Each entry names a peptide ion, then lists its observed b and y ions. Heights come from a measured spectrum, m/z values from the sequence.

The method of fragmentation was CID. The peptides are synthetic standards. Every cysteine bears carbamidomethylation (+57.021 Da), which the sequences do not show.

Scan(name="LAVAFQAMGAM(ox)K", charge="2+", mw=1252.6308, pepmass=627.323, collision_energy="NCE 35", mass_to_charge=[185.128,284.197,294.148,355.234,365.185,376.675,422.207,450.209,485.728,502.302,535.262,553.247,570.781,701.398,752.343,832.439,889.460,899.411,960.497,970.448,1069.517,1107.533,1140.554], height=[80,220,110,200,130,70,999,70,30,270,759,519,60,280,599,659,140,939,110,699,250,220,20], annotation=["b2","b3","y2","b4","y3","y7^2","y4","y8^2","y9^2","b5","y10^2","y5","y11^2","b7","y7","b8","b9","y8","b10","y9","y10","b11","y11"])

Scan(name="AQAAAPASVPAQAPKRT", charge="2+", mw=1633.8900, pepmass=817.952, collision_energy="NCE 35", mass_to_charge=[271.140,276.167,342.177,413.214,484.288,501.314,510.267,563.322,572.352,581.304,611.849,647.367,668.336,680.373,682.886,700.410,718.404,758.423,767.405,771.447,782.434,868.500,935.495,967.568,1054.600,1063.553,1125.637,1134.590,1222.690,1293.727,1364.765,1435.802], height=[40,10,50,120,20,170,60,10,80,90,420,120,30,50,130,40,230,160,200,40,50,709,20,100,140,40,30,70,999,80,20,20], annotation=["b3","y2","b4","b5","y9^2","y4","b6","y11^2","y5","b7","y12^2","y13^2","b8","b15^2","y14^2","y6","y15^2","b16^2","b9","y7","y16^2","y8","b11","y9","y10","b12","y11","b13","y12","y13","y14","y15"])

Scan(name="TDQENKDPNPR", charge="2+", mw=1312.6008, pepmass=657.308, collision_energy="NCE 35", mass_to_charge=[272.172,345.140,474.183,483.267,549.270,588.226,598.294,606.784,716.321,726.389,831.348,840.432,969.475,1042.444], height=[10,10,30,999,70,30,100,20,40,30,659,40,10,30], annotation=["y2","b3","b4","y4","y9^2","b5","y5","y10^2","b6","y6","b7","y7","y8","b9"])

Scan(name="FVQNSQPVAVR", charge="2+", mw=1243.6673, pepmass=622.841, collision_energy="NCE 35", mass_to_charge=[175.119,247.144,271.176,274.187,345.224,375.203,435.743,444.293,489.246,499.773,541.346,549.307,576.278,669.404,704.336,756.436,801.389,870.479,900.457,971.495,998.538,1070.563], height=[26,92,39,145,250,158,39,39,131,644,999,145,421,342,289,223,26,368,105,184,145,223], annotation=["y1","b2","y5^2","y2","y3","b3","y8^2","y4","b4","y9^2","y5","y10^2","b5","y6","b6","y7","b7","y8","b8","b9","y9","b10"])

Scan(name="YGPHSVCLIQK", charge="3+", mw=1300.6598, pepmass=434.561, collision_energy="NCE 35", mass_to_charge=[147.113,194.631,221.092,228.106,251.173,271.622,275.171,321.156,331.189,380.723,388.255,401.171,424.239,455.204,457.713,492.768,501.340,514.255,541.295,542.236,569.805,578.284,641.304,661.370,801.335,847.471,914.419,1027.503], height=[50,20,170,30,60,10,60,70,150,20,300,250,70,60,100,130,370,40,999,60,819,90,50,290,50,40,40,20], annotation=["y1","y3^2","b2","b4^2","y4^2","b5^2","y2","b6^2","y5^2","y6^2","y3","b7^2","y7^2","b4","b8^2","y8^2","y4","b9^2","y9^2","b5","y10^2","b10^2","b6","y5","b7","y7","b8","b9"])

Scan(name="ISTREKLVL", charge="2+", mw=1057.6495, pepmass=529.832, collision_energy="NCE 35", mass_to_charge=[201.123,231.170,344.254,358.208,414.751,429.774,458.272,464.285,472.349,473.290,587.315,715.410,828.494,858.541,927.562,945.573], height=[30,90,10,20,160,30,30,999,60,270,40,190,210,30,40,20], annotation=["b2","y2","y3","b6^2","b7^2","y7^2","b4","b8^2","y4","y8^2","b5","b6","b7","y7","b8","y8"])